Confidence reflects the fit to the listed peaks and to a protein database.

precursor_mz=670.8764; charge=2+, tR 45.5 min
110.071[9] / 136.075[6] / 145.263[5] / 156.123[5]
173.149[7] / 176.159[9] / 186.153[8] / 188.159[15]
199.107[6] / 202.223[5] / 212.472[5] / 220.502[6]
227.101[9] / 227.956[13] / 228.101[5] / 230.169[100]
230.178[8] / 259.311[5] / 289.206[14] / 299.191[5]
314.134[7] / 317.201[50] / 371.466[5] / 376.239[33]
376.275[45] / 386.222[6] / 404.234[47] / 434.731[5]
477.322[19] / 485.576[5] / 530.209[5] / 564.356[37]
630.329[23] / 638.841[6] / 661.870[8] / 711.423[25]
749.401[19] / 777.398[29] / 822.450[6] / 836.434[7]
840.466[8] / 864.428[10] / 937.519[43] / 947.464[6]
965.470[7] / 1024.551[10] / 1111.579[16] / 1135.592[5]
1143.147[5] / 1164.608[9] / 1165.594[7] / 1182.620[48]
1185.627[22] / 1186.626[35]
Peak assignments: 376.28 = y_1, 477.32 = y_2, 564.36 = y_3, 711.42 = y_4, 840.47 = y_5, 937.52 = y_6, 1024.55 = y_7, 317.20 = b_1, 404.23 = b_2, 630.33 = b_4, 777.40 = b_5, 864.43 = b_6, 965.47 = b_7, 822.45 = y_5-H2O, 386.22 = b_2-H2O, 947.46 = b_7-H2O, 289.21 = a_1, 376.24 = a_2, 749.40 = a_5, 836.43 = a_6, 661.87 = p-H2O^2, 199.11 = int PE-CO, 227.10 = int PE, 314.13 = int SPE, 230.17 = intact tag
Best match: [+229.1629]-SSPEFSTK[+229.1629] (very strong)
Precursor error: -0.5 ppm | Matched intensity: 66% | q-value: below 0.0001 | Precursor neutral mass: 1339.738 Da | Stretches of unproven order: none

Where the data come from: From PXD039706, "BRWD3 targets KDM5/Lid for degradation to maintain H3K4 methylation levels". The specimen is from Drosophila melanogaster. Enzyme used for proteolysis: trypsin. The measurements used Orbitrap Fusion as the mass spectrometer and HCD for fragmentation.